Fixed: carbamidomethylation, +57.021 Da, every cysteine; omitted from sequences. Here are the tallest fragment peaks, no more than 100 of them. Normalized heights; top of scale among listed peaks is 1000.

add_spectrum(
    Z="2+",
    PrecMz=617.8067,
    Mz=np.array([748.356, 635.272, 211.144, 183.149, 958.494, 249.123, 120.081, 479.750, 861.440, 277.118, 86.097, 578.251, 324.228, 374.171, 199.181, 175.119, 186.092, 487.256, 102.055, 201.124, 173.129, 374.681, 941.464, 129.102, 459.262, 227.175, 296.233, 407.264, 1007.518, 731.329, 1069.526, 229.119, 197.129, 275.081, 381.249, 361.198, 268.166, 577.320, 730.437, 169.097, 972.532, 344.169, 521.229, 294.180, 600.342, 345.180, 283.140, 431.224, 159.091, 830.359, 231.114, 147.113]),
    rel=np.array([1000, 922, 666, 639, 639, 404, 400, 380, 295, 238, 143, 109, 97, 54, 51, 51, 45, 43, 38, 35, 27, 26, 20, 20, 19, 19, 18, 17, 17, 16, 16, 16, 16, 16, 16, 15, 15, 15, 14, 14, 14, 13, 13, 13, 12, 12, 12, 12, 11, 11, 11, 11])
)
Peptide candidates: {"FEPLIGGCWR": "99%"}
Mods: only the fixed ones
Formula: C57H83N15O14S
Theoretical neutral mass: 1233.5965 Da
Intensity explained: 95%
Bonds covered: 8 of 9
Neutral mass: 1233.599 Da
Residues the ladder does not order: F1-E2
Annotated peaks: L/I immonium at 86.097 | E immonium at 102.055 | F immonium at 120.081 | W immonium at 159.091 | y1 at 175.119 | PL-CO internal at 183.149 | LI-CO internal at 199.181 | PL internal at 211.144 | LI internal at 227.175 | a2 at 249.123 | GGC internal at 275.081 | b2 at 277.118 | PLI internal at 324.228 | y2-NH3 at 344.169 | y2 at 361.198 | b3 at 374.171 | y6^2+ at 374.681 | PLIG internal at 381.249 | y7^2+ at 431.224 | a4 at 459.262 | y8^2+ at 479.750 | b4 at 487.256 | y3 at 521.229 | y4 at 578.251 | b5 at 600.342 | y5 at 635.272 | y6-NH3 at 731.329 | y6 at 748.356 | y7 at 861.440 | y8-NH3 at 941.464 | y8 at 958.494 | y9-H2O at 1069.526

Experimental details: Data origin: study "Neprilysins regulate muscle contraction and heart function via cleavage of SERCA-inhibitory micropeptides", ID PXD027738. organism=Drosophila melanogaster. Recorded for this sample: material: third instar larvae; genotype: mef2-Gal4 > UAS-Nep4A::roGFP (muscle overexpression of GFP-tagged Nep4); treatment: bait: Nep4A::roGFP; extract: anti-GFP pull-down, on-bead tryptic digest. The proteins were cleaved with trypsin. Acquisition instrument: Q Exactive.